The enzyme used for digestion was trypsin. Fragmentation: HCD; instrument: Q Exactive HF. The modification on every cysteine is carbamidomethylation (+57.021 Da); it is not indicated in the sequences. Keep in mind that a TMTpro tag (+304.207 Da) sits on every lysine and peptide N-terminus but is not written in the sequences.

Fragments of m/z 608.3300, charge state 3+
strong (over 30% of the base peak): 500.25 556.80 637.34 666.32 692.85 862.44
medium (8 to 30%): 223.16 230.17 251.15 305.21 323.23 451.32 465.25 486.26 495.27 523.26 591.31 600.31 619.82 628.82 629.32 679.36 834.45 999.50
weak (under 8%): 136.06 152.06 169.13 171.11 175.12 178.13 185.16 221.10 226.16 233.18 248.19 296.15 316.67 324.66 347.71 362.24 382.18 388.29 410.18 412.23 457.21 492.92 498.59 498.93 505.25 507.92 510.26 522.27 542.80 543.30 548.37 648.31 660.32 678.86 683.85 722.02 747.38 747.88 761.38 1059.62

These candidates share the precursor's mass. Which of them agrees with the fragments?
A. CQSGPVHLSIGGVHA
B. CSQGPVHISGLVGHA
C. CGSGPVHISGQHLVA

C, which is CGSGPVHISGQHLVA. b and y ion matches: 1 for A, 1 for B and 11 for C.

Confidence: 90%
Explained peaks: {"b1": 465.25, "b2": 522.27, "b4": 666.32, "b6": 862.44, "b7": 999.50, "b7²⁺": 500.25, "b8²⁺": 556.80, "b9²⁺": 600.31, "b10²⁺": 628.82, "b11²⁺": 692.85, "b12²⁺": 761.38, "y2-H2O": 171.11, "b4-H2O": 648.31, "b9-H2O²⁺": 591.31, "b10-H2O²⁺": 619.82, "b11-H2O²⁺": 683.85, "a6": 834.45, "internal HI-CO": 223.16, "internal HI": 251.15, "internal SGQH": 410.18, "whole tag": 305.21, "b10²⁺ iso1": 629.32}